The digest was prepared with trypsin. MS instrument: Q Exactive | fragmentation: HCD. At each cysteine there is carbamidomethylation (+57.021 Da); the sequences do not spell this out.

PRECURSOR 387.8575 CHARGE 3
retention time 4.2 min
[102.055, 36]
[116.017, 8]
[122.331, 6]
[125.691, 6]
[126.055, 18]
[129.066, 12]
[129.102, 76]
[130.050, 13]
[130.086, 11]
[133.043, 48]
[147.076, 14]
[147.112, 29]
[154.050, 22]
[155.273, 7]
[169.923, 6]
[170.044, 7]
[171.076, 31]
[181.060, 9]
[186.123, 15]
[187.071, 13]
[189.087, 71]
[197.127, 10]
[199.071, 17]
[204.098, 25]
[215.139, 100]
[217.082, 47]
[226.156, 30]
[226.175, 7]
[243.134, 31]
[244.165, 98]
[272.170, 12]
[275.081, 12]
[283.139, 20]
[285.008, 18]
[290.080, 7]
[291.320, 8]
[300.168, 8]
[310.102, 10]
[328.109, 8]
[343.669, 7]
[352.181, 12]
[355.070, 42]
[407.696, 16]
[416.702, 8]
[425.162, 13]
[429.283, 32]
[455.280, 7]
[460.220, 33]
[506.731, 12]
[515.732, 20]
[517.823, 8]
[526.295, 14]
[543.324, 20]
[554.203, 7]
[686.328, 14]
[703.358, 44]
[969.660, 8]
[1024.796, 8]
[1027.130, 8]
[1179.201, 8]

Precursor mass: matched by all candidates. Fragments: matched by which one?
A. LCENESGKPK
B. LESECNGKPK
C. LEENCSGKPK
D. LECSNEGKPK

Candidate B: LESECNGKPK. Matched b and y ions by option: 3 for A, 10 for B, 5 for C and 5 for D.

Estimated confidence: high, 99%
Interpreted peaks: 102.06 [imm E]; 129.10 [y1-H2O]; 130.09 [y1-NH3]; 133.04 [imm C(cam)]; 147.11 [y1]; 215.14 [a2]; 226.16 [y2-H2O]; 243.13 [b2]; 244.17 [y2]; 272.17 [y5++]; 300.17 [internal-NGK]; 343.67 [y6-NH3++]; 352.18 [y6++]; 407.70 [y7-H2O++]; 416.70 [y7++]; 429.28 [y4]; 460.22 [y8++]; 515.73 [y9-H2O++]; 526.30 [y5-NH3]; 543.32 [y5]; 686.33 [y6-NH3]; 703.36 [y6]